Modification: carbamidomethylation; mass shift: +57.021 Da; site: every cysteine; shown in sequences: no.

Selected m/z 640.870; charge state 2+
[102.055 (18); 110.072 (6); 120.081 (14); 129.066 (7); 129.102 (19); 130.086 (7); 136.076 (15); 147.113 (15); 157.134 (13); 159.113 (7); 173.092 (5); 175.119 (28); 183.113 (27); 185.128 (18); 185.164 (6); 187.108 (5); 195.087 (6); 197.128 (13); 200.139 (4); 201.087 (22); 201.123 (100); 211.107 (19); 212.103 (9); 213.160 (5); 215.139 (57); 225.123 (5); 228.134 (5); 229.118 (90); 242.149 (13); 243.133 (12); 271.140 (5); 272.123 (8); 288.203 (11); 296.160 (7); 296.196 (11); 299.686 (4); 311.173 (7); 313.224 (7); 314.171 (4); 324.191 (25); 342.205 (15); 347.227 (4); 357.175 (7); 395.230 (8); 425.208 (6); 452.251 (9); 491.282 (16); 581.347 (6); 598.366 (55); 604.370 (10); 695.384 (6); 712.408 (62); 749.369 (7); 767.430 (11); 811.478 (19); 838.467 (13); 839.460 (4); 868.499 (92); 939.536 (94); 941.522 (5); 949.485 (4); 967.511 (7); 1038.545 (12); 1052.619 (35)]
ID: EVIAGVNPNVIR
Certainty: 99%
Formula: C56H97N17O17
Calculated monoisotopic mass: 1279.7248 Da
Cleavages seen: 8 of 11
Stretches of unproven order: E1-V2, P8-V10
Peak annotations:
102.055 a1
129.066 internal AG
157.134 internal IA-CO
175.119 y1
185.128 internal IA
185.164 internal VI-CO
201.123 a2
211.107 b2-H2O
212.103 internal NP
213.160 internal VI
228.134 internal AGV
229.118 b2
242.149 internal IAG
271.140 internal GVN
288.203 y2
311.173 internal VNP
324.191 b3-H2O
342.205 b3
395.230 b4-H2O
452.251 b5-H2O
598.366 y5
695.384 y6-NH3
712.408 y6
811.478 y7
868.499 y8
939.536 y9
1052.619 y10

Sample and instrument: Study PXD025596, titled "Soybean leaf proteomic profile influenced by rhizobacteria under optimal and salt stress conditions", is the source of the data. This one is from Glycine max. Sample details: material: leaf; setting: growth chamber, vermiculite; time: 28 days after planting. The enzyme used for digestion was trypsin. Tandem mass spectra were obtained on Q Exactive HF.